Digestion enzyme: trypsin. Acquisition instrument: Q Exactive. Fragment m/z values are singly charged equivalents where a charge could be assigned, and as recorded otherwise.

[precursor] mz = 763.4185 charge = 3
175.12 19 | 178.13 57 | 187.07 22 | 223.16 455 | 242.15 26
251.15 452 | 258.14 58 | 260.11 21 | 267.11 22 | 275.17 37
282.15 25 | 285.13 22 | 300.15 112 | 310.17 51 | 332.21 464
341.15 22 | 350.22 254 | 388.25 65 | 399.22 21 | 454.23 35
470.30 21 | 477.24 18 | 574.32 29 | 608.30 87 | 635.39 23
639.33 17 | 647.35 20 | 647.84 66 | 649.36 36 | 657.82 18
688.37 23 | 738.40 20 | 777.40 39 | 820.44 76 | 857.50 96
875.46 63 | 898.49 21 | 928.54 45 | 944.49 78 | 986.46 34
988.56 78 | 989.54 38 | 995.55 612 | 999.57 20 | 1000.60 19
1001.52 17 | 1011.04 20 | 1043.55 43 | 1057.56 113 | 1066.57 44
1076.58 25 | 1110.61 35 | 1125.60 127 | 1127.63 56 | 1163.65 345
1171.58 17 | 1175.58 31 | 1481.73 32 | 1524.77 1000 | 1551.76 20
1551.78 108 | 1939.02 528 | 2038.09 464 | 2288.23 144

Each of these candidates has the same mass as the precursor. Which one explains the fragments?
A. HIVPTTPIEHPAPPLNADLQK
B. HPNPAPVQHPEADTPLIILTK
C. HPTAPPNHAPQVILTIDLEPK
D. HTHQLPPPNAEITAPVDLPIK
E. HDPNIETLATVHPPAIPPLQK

Chosen: A (HIVPTTPIEHPAPPLNADLQK).

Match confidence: very strong
Fragment ions:
- internal AD, 187.07
- a2+, 223.16
- internal LQ, 242.15
- b2+, 251.15
- y2-NH3+, 258.14
- internal EH, 267.11
- y2+, 275.17
- internal PTT-H2O, 282.15
- internal PTT, 300.15
- b3-H2O+, 332.21
- b3+, 350.22
- y3+, 388.25
- internal VPTT, 399.22
- internal PIEH, 477.24
- y5+, 574.32
- internal PPLNAD, 608.30
- internal PTTPIE, 639.33
- b12++, 647.35
- b6+, 649.36
- y6+, 688.37
- y15++, 820.44
- y8+, 898.49
- b9+, 988.56
- y9+, 995.55
- y19-NH3++, 1011.04
- y10+, 1066.57
- b10+, 1125.60
- y11+, 1163.65
- y18+, 1939.02
- y19+, 2038.09
- prec+, 2288.23